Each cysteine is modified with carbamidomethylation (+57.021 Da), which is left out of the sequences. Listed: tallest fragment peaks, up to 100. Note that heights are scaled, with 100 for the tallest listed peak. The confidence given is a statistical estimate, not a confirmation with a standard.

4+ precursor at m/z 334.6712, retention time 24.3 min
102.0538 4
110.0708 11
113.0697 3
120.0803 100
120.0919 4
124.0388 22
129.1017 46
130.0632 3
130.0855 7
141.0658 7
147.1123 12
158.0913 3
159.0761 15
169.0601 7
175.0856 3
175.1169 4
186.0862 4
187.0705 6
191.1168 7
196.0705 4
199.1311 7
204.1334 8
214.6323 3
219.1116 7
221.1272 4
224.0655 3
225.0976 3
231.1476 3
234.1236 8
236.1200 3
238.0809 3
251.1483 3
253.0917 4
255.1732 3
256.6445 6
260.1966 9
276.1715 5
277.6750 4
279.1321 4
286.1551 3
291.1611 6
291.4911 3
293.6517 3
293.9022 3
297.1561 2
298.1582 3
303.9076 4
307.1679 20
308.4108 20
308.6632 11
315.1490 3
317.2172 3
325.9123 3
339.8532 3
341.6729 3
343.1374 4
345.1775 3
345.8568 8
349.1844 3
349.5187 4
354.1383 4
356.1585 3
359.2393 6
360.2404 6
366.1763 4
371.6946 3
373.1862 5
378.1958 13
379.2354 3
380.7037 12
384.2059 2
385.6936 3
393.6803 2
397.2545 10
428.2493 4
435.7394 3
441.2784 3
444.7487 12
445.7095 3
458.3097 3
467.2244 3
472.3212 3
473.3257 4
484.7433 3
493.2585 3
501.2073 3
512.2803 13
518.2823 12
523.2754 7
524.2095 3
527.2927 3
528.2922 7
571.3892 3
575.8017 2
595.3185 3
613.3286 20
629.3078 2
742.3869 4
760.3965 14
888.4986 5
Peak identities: 110.0708 Imm-H | 120.0803 Imm-F | 129.1017 y1-H2O | 130.0855 y1-NH3 | 147.1123 y1 | 158.0913 a2 | 159.0761 int AN(+0.98)-CO | 169.0601 b2-NH3 | 186.0862 b2 | 187.0705 int AN(+0.98) | 199.1311 y3(2+) | 225.0976 int DH-CO | 251.1483 int HL | 253.0917 int DH | 256.6445 y4(2+) | 260.1966 y2 | 276.1715 int FK | 307.1679 y5(2+) | 345.8568 y8(3+) | 354.1383 int TDH | 366.1763 int DHL | 371.6946 y6-H2O(2+) | 380.7037 y6(2+) | 397.2545 y3 | 435.7394 y7-H2O(2+) | 444.7487 y7(2+) | 467.2244 int TDHL | 501.2073 int FTDH | 512.2803 y4 | 518.2823 y8(2+) | 575.8017 y9(2+) | 595.3185 y5-H2O | 613.3286 y5 | 742.3869 y6-H2O | 760.3965 y6 | 888.4986 y7
What it could be:
- NAN(+0.98)FKFTDHLK	70%
- N(+0.98)ANFKFTDHLK	30%
The peaks do not settle the modification site.

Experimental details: Organism: Homo sapiens. Protease for the digest: trypsin. The fragmentation method was HCD.